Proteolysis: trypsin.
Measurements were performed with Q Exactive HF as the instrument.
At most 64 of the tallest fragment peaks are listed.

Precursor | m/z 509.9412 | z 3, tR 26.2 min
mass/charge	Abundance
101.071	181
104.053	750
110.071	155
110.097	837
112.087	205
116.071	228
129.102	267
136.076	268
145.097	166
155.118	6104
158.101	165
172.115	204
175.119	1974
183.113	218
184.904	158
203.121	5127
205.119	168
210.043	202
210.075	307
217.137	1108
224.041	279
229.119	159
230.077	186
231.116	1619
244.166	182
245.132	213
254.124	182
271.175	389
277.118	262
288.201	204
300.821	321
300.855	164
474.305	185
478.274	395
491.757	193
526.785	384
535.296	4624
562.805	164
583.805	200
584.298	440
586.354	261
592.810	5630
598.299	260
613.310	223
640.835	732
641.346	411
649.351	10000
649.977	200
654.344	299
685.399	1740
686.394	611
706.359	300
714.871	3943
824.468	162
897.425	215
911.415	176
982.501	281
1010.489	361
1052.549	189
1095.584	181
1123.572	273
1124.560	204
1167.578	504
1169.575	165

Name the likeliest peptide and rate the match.
VMIDNNRPNSVLR
Certainty: secure, 99%

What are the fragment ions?
y11^2 (649.351), y10^2 (592.810), a2 (203.121), y9^2 (535.296), y12^2 (714.871), y1 (175.119), y6 (685.399), b2 (231.116), internal MI-CO (217.137), Imm-M (104.053), y11-NH3^2 (640.835), y10-NH3 (1167.578), y10-NH3^2 (584.298), y8^2 (478.274), y2-NH3 (271.175), y9-NH3^2 (526.785), y12-NH3^2 (706.359), internal MI (245.132), Imm-R-NH3 (112.087), y2 (288.201), y10-H2O^2 (583.805), y9-NH3 (1052.549), internal DN (230.077), y4 (474.305), y7-NH3 (824.468), internal ID (229.119)

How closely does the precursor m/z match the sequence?
Expected m/z 509.9402; deviation +2.0 ppm.